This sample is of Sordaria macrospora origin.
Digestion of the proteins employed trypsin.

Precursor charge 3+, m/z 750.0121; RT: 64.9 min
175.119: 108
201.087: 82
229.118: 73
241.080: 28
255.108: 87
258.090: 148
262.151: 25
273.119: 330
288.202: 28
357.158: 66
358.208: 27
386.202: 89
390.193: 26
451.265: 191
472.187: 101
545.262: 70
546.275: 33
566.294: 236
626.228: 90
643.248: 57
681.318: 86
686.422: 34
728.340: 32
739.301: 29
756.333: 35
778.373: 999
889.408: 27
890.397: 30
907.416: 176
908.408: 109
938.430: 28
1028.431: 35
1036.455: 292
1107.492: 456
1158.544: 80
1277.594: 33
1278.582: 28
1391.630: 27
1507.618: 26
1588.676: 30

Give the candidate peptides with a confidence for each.
1. GSQLPC(+57.02)VDNGLAEEPDDYLR, secure

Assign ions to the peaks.
175.12 -> y1 | 288.20 -> y2 | 451.27 -> y3 | 566.29 -> y4 | 681.32 -> y5 | 778.37 -> y6 | 907.42 -> y7 | 1036.46 -> y8 | 1107.49 -> y9 | 1277.59 -> y11 | 1391.63 -> y12 | 273.12 -> b3 | 386.20 -> b4 | 889.41 -> y7-H2O | 255.11 -> b3-H2O | 358.21 -> a4 | 201.09 -> internal-AE | 258.09 -> internal-PC(+57.02) | 357.16 -> internal-PC(+57.02)V | 472.19 -> internal-PC(+57.02)VD | 643.25 -> internal-PC(+57.02)VDNG

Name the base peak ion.
The ion at m/z 778.373 is y6, corresponding to the last 6 residues (PDDYLR), charge 1+.